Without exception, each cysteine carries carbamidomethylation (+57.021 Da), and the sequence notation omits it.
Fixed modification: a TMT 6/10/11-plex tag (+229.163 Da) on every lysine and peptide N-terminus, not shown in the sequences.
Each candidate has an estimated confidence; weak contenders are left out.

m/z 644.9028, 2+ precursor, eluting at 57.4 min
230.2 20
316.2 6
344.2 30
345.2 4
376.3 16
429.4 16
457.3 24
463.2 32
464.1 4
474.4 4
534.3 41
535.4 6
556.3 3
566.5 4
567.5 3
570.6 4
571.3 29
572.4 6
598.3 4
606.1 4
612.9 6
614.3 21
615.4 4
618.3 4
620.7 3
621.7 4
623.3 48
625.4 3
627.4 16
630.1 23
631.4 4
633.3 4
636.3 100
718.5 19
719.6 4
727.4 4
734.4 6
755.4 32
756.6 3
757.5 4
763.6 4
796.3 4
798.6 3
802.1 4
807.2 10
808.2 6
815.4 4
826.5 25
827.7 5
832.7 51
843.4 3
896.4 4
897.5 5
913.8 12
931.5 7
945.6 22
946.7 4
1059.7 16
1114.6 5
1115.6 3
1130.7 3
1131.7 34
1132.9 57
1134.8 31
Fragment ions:
mz,ion
376.3,y(1)
463.2,y(2)
534.3,y(3)
718.5,y(5)
832.7,y(6)
945.6,y(7)
344.2,b(1)
457.3,b(2)
571.3,b(3)
755.4,b(5)
826.5,b(6)
815.4,y(6)-NH3
625.4,b(4)-NH3
316.2,a(1)
429.4,a(2)
614.3,a(4)
727.4,a(5)
636.3,precursor-H2O^2+
464.1,y(2) iso1
535.4,y(3) iso1
572.4,b(3) iso1
719.6,y(5) iso1
756.6,b(5) iso1
827.7,b(6) iso1
946.7,y(7) iso1
Suggested sequence: NINALASK, probability 0.99
Elemental formula: C51[13C]8H103N13[15N]2O16
Explained intensity: 57%
Bonds covered: 6 of 7
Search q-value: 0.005
Protein match: Complement factor B (CFB, P00751)
Residues the ladder does not order: A4-L5

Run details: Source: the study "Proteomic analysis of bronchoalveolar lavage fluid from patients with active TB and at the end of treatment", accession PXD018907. The sample comes from Homo sapiens. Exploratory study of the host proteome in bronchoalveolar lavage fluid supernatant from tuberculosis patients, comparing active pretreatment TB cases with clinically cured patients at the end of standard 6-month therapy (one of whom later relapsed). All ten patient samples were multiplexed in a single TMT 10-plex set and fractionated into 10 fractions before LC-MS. Proteolytic enzyme: trypsin. Mass spectrometer Orbitrap Fusion Lumos, fragmentation CID. Fragments were measured at unit resolution, so match them within 0.5 m/z.